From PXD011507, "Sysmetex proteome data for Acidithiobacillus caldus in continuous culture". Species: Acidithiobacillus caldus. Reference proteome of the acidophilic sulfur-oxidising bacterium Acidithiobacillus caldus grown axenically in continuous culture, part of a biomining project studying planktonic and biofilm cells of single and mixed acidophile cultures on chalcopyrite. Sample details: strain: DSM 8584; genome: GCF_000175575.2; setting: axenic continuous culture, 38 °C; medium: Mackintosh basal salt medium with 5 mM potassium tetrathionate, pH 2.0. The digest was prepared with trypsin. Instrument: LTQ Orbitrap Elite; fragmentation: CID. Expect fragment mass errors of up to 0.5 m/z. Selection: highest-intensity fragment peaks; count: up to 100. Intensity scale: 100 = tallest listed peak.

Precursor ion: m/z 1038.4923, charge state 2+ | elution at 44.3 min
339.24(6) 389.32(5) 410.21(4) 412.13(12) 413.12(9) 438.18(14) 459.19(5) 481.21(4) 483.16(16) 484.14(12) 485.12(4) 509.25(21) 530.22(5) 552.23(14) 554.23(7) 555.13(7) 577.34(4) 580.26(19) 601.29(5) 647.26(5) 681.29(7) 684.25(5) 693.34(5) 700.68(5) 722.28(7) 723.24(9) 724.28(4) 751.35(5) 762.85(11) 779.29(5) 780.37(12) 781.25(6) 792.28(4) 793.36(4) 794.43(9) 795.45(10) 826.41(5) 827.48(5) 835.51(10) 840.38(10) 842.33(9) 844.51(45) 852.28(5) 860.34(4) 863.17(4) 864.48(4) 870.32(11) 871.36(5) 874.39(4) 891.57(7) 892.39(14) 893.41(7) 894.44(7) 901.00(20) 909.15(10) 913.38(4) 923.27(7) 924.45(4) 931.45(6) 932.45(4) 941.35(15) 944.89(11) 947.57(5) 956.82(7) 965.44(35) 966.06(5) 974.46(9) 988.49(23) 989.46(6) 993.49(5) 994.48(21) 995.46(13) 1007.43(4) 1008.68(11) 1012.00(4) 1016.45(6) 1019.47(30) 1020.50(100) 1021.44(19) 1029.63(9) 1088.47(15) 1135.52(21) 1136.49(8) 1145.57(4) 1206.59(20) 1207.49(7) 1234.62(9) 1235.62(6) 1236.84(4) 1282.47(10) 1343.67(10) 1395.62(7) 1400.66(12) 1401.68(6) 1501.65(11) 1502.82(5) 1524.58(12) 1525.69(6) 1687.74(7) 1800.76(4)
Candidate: STAEGETGHAFGHLEYLEK (99%)
Precursor mass error: +5.0 ppm
Share of listed intensity explained: 43%
Bonds covered: 14 of 18
Organism: Acidithiobacillus caldus
Observed mass: 2074.970 Da
Peak annotations:
| m/z | ion |
|---|---|
| 552.23 | y4 |
| 681.29 | y5 |
| 751.35 | y13^2 |
| 762.85 | b15^2 |
| 794.43 | y6 |
| 835.51 | y15-H2O^2 or b16-H2O^2 |
| 842.33 | a9 |
| 844.51 | y15^2 or b16^2 |
| 852.28 | b9-H2O |
| 870.32 | b9 |
| 871.36 | b9 iso1 |
| 901.00 | b17^2 |
| 909.15 | y16^2 |
| 923.27 | b10-H2O |
| 924.45 | b10-H2O iso1 |
| 931.45 | y7 |
| 932.45 | y7 iso1 |
| 941.35 | b10 |
| 944.89 | y17^2 |
| 965.44 | b18^2 |
| 988.49 | y8 |
| 989.46 | y8 iso1 |
| 1029.63 | precursor-H2O^2 |
| 1088.47 | b11 |
| 1135.52 | y9 |
| 1136.49 | y9 iso1 |
| 1145.57 | b12 |
| 1206.59 | y10 |
| 1207.49 | y10 iso1 |
| 1282.47 | b13 |
| 1343.67 | y11 |
| 1395.62 | b14 |
| 1400.66 | y12 |
| 1401.68 | y12 iso1 |
| 1501.65 | y13 |
| 1502.82 | y13 iso1 |
| 1524.58 | b15 |
| 1525.69 | b15 iso1 |
| 1800.76 | b17 |